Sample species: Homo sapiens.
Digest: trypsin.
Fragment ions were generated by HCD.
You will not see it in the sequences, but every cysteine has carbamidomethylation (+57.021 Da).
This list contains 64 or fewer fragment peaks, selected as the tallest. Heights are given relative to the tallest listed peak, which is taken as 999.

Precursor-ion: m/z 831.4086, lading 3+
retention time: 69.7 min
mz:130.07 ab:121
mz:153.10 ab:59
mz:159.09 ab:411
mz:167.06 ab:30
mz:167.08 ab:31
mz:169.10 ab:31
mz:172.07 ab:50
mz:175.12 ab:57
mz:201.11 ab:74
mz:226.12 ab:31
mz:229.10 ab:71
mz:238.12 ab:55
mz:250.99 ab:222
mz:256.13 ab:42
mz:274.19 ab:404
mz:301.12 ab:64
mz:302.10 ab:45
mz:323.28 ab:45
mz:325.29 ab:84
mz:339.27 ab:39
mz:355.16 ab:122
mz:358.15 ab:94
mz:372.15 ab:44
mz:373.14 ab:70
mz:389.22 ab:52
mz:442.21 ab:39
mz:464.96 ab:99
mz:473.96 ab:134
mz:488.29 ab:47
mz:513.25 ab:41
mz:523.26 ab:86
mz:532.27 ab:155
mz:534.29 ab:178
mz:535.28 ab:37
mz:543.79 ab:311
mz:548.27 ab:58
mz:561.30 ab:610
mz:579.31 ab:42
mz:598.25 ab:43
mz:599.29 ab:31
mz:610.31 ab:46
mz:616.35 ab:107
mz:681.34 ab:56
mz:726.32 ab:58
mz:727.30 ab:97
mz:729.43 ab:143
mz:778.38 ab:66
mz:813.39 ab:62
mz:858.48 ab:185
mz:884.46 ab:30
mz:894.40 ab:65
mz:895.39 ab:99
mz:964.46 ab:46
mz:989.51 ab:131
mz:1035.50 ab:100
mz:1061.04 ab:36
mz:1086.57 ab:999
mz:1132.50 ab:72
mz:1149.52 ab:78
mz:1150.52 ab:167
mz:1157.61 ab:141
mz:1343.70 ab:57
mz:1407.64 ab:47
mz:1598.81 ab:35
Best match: NGEAPGAEPAPSAWAPMELQVDVR
Confidence in the match: 0.99
Competing matches: none
Modified residues: none; Explained intensity: 61%; Bond coverage: 16 of 23; Protein match: Killer cell lectin-like receptor subfamily G member 2 (KLRG2, A4D1S0); Location: 106-129; Stretches of unproven order: N1-G2, P5-E8, P9-A10, P11-A13
Assigned peaks:
mz:130.07 ab:121 <none>
mz:153.10 ab:59 <none>
mz:159.09 ab:411 <immonium W>
mz:167.06 ab:30 <none>
mz:167.08 ab:31 <none>
mz:169.10 ab:31 <internal AP>
mz:172.07 ab:50 <b2>
mz:175.12 ab:57 <y1>
mz:201.11 ab:74 <internal PM-CO>
mz:226.12 ab:31 <internal APG>
mz:229.10 ab:71 <internal PM>
mz:238.12 ab:55 <internal APS-H2O>
mz:250.99 ab:222 <none>
mz:256.13 ab:42 <internal APS>
mz:274.19 ab:404 <y2>
mz:301.12 ab:64 <b3>
mz:302.10 ab:45 <none>
mz:323.28 ab:45 <none>
mz:325.29 ab:84 <none>
mz:339.27 ab:39 <none>
mz:355.16 ab:122 <internal GEAP>
mz:358.15 ab:94 <internal PME>
mz:372.15 ab:44 <b4>
mz:373.14 ab:70 <none>
mz:389.22 ab:52 <y3>
mz:442.21 ab:39 <internal PSAW>
mz:464.96 ab:99 <none>
mz:473.96 ab:134 <none>
mz:488.29 ab:47 <y4>
mz:513.25 ab:41 <internal PSAWA>
mz:523.26 ab:86 <internal PGAEPA>
mz:532.27 ab:155 <none>
mz:534.29 ab:178 <none>
mz:535.28 ab:37 <none>
mz:543.79 ab:311 <y9^2>
mz:548.27 ab:58 <none>
mz:561.30 ab:610 <none>
mz:579.31 ab:42 <y10^2>
mz:598.25 ab:43 <none>
mz:599.29 ab:31 <internal PMELQ>
mz:610.31 ab:46 <internal PAPSAW>
mz:616.35 ab:107 <y5>
mz:681.34 ab:56 <none>
mz:726.32 ab:58 <b8>
mz:727.30 ab:97 <none>
mz:729.43 ab:143 <y6>
mz:778.38 ab:66 <none>
mz:813.39 ab:62 <none>
mz:858.48 ab:185 <y7>
mz:884.46 ab:30 <none>
mz:894.40 ab:65 <b10>
mz:895.39 ab:99 <none>
mz:964.46 ab:46 <none>
mz:989.51 ab:131 <y8>
mz:1035.50 ab:100 <none>
mz:1061.04 ab:36 <y20^2>
mz:1086.57 ab:999 <y9>
mz:1132.50 ab:72 <b13-NH3>
mz:1149.52 ab:78 <b13>
mz:1150.52 ab:167 <none>
mz:1157.61 ab:141 <y10>
mz:1343.70 ab:57 <y11>
mz:1407.64 ab:47 <none>
mz:1598.81 ab:35 <y14>